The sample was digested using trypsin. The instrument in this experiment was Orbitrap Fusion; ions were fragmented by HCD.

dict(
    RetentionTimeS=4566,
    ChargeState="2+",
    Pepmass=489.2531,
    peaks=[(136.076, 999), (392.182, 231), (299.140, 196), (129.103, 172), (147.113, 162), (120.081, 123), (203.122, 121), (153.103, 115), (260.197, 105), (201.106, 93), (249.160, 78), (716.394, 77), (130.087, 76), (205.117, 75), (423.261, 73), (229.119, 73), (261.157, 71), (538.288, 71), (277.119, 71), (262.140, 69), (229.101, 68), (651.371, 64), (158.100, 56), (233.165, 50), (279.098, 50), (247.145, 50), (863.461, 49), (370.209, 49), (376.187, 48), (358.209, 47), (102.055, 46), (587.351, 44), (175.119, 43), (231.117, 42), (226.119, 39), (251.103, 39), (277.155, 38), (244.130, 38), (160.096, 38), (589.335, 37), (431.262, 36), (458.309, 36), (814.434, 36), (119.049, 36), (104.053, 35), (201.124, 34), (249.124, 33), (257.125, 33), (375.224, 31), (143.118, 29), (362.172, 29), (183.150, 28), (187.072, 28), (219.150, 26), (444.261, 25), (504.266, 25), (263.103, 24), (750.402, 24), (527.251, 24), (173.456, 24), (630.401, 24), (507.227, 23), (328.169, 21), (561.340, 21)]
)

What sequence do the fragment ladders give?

The neutral mass of the precursor (m/z 489.2531, 2+) is 976.492 Da.

y ions, from the C-terminus, starting at water plus a proton (19.018):
y1 147.113: +128.095 = K
y2 260.197: +113.084 = L/I
y3 423.261: +163.064 = Y
y4 538.288: +115.027 = D
y5 651.371: +113.083 = L/I
y6 814.434: +163.063 = Y
The gap from the last y ion to the whole peptide (MH+) is 163.06, which corresponds to Y

The peptide comes out as YYIDYLK, calculated mass 976.491 Da. Note that the steps do not separate L from I.

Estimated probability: 99%
Ions assigned: 129.103 [y1-H2O], 130.087 [y1-NH3], 136.076 [immonium Y], 147.113 [y1], 260.197 [y2], 299.140 [a2], 392.182 [int YID], 423.261 [y3], 538.288 [y4], 651.371 [y5], 814.434 [y6]